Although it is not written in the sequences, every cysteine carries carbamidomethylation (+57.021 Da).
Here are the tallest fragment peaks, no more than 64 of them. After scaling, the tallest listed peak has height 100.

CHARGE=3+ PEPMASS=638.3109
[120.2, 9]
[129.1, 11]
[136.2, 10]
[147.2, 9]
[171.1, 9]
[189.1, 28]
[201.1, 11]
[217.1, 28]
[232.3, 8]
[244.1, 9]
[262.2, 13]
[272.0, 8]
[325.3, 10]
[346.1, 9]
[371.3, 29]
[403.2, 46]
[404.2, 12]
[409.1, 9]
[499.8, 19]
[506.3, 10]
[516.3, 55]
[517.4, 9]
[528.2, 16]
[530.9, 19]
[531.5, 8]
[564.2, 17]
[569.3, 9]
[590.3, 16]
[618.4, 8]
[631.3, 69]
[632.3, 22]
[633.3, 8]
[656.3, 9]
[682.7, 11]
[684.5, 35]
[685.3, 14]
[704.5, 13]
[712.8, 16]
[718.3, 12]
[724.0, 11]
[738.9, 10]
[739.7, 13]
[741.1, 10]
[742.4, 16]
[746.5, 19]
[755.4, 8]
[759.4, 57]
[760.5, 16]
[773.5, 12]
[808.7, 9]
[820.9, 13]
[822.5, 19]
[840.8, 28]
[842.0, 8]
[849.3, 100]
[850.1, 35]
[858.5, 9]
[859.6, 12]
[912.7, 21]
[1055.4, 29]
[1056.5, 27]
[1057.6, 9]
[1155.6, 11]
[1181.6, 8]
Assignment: SEGYIRDYAVQDLGNGR 0.99
Formula: C81H125N25O29 | Monoisotopic mass: 1911.9075 Da | Precursor mass error: +1.8 ppm | Explained intensity: 49% | Bonds covered: 10 of 16 | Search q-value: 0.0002 | From protein: Small ribosomal subunit protein uS8 (rpsH, A0A1S1PAI5) | Observed mass: 1911.911 Da
Ions assigned:
y15++: 849.3
y6: 631.3
y7: 759.4
y5: 516.3
y4: 403.2
b9: 1055.4
b2: 217.1
a2: 189.1
y6 13C: 632.3
y7 13C: 760.5
b9++: 528.2
y7-NH3: 742.4
y4 13C: 404.2
y12++: 682.7
y13++: 738.9
imm. Y: 136.2
y8: 858.5
y3: 346.1
y5 13C: 517.4
y2: 232.3
b13++: 755.4

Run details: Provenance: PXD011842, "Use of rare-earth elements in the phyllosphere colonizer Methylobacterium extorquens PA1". The sample material stems from Methylorubrum extorquens PA1. Conditions of this sample: strain: PA1; material: bacterial cells. Digestion protease: trypsin. Run on Orbitrap Fusion, fragmented with HCD. Low-resolution MS/MS; allow 0.5 m/z on fragment masses.